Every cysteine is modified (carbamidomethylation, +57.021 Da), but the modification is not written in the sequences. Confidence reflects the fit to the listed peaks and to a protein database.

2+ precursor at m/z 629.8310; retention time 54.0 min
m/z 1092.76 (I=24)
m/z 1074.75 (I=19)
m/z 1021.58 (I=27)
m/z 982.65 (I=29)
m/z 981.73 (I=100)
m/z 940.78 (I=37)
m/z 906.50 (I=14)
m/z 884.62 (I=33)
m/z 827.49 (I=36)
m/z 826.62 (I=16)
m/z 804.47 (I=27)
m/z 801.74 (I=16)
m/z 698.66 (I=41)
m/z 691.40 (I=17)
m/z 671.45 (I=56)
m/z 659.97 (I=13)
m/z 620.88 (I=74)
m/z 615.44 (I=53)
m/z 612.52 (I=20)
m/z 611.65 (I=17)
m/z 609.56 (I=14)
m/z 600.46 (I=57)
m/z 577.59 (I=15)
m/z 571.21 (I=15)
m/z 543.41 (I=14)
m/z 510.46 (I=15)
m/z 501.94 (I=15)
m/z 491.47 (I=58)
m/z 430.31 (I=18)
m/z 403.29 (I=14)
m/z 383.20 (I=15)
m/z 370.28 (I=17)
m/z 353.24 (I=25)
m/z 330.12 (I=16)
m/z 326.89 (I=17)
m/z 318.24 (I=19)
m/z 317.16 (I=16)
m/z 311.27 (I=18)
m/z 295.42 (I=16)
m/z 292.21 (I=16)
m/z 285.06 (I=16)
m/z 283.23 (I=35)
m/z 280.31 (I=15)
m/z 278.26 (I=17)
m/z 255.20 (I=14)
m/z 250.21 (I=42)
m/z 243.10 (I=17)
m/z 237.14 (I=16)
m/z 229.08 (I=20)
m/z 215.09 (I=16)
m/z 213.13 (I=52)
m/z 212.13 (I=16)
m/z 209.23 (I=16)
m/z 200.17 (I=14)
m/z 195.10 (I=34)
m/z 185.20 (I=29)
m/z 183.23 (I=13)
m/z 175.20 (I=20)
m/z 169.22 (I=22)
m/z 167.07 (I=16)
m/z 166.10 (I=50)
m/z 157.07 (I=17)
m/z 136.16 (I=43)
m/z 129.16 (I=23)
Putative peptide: NYPGGVAGLPSAR
Confidence in the match: 99%
Modified residues: none; Formula: C55H87N17O17; Monoisotopic mass: 1257.6466 Da; Share of listed intensity explained: 36%; Bonds covered: 8 of 12; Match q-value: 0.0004; Source protein: Aspartate aminotransferase (DR_1579, Q9RU17)
Ion assignments:
136.16	imm(Y)
175.20	y1
250.21	a2
278.26	b2
430.31	y4
491.47	y11++
543.41	y5
600.46	y6
620.88	parent-H2O++
671.45	y7
827.49	y9
884.62	y10
981.73	y11
982.65	y11 isotope

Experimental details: Protease used: trypsin. How were the ions fragmented? By HCD. The fragment scans are low resolution (about ±0.5 m/z).